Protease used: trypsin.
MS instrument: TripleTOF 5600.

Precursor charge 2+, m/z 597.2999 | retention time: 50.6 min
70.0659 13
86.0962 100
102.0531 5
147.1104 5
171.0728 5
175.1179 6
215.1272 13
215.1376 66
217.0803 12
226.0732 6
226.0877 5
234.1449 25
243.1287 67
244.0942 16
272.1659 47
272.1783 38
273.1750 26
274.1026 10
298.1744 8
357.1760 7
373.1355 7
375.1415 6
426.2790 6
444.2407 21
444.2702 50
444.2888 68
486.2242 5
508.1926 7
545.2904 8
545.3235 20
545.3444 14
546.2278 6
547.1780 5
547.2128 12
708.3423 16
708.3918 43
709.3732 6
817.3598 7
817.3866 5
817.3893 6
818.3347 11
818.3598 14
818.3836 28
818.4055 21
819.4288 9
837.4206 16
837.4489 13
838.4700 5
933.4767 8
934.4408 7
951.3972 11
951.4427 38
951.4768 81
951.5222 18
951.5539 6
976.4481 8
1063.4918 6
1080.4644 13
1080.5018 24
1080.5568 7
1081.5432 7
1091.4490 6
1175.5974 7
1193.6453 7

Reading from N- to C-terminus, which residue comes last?
K = lysine.

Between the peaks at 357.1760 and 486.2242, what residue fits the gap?
The match is glutamate (E): gap 129.0482, residue mass 129.0426.

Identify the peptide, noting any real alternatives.
IENEYTPISK
Chance of being right: 99%

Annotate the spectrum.
y1 +K = 147.1104, y2 +S = 234.1449, y4 +PI = 444.2888, y5 +T = 545.3235, y5²⁺ = 273.1750, y6 +Y = 708.3918, y7 +E = 837.4489, y8 +N = 951.4768, y9 +E = 1080.5018, b2 +IE = 243.1287, b3 +N = 357.1760, b4 +E = 486.2242, y4-H2O = 426.2790, y7-H2O = 819.4288, y8-H2O = 933.4767, y8-NH3 = 934.4408, y9-NH3 = 1063.4918, a2 = 215.1376, int. EN = 244.0942, int. PIS = 298.1744, int. ENE = 373.1355, imm P = 70.0659, imm L/I = 86.0962, imm E = 102.0531

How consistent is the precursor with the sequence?
Theoretical m/z = 597.3061, thus error = -10.3 ppm.